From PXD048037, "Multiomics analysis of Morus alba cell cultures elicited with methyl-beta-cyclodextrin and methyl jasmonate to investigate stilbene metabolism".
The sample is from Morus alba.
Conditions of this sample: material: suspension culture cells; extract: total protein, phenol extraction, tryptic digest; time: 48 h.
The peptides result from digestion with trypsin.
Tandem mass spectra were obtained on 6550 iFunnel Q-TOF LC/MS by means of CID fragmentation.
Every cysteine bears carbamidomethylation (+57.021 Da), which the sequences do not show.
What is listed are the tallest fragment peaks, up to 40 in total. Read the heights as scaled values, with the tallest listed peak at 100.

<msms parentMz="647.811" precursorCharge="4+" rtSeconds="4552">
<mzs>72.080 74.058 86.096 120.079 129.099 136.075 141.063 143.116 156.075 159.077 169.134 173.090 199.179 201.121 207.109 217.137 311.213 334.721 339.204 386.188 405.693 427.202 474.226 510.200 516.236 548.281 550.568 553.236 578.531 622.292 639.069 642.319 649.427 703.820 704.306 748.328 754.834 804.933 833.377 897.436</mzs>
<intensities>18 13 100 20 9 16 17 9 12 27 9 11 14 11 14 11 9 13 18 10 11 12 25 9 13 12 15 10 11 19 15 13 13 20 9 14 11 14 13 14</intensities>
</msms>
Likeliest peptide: GEGPAIGIDLGTTYSCVGVWQHDR
Confidence: 90%
Modified residues: only the fixed ones
Elemental formula: C112H170N32O37S
Theoretical neutral mass: 2587.2125 Da
Intensity explained: 42%
Bonds covered: 6 of 23
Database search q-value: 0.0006
Order not shown by the fragments: G1-L10, G11-T13, C16-V17, G18-Q21, H22-R24
Assignments: imm. V at 72.08, imm. L/I at 86.10, imm. Y at 136.08, a2 at 159.08, int(GPAI) at 339.20, y9+++ at 386.19, y3 at 427.20, y10++ at 622.29, y11++ at 703.82, y14++ at 833.38, y7 at 897.44